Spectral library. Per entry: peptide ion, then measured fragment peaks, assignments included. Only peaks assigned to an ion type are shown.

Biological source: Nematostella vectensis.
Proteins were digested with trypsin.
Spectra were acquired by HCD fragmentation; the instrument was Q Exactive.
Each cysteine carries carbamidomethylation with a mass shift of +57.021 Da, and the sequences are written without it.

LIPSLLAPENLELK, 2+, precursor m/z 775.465
m/z:129.102 i:0.27 id:y1-H2O
m/z:130.086 i:0.08 id:y1-NH3
m/z:147.113 i:0.18 id:y1
m/z:199.181 i:0.45 id:a2
m/z:227.175 i:0.20 id:b2
m/z:260.196 i:0.10 id:y2
m/z:280.165 i:0.52 id:int(IPS-H2O)
m/z:298.177 i:0.61 id:int(IPS)
m/z:298.211 i:0.07 id:int(LLA)
m/z:341.145 i:0.08 id:int(PEN)
m/z:383.266 i:0.17 id:a4
m/z:411.260 i:0.32 id:b4
m/z:482.300 i:0.19 id:int(PSLLA)
m/z:583.273 i:0.13 id:int(PENLE)
m/z:616.367 i:0.08 id:y5
m/z:662.378 i:0.19 id:y12²⁺
m/z:662.880 i:0.20 id:y12²⁺ isotope
m/z:842.461 i:1.00 id:y7
m/z:913.496 i:0.63 id:y8
m/z:1026.585 i:0.33 id:y9
m/z:1139.673 i:0.09 id:y10
m/z:1226.702 i:0.11 id:y11
m/z:1323.753 i:0.12 id:y12
Confidence in the match: secure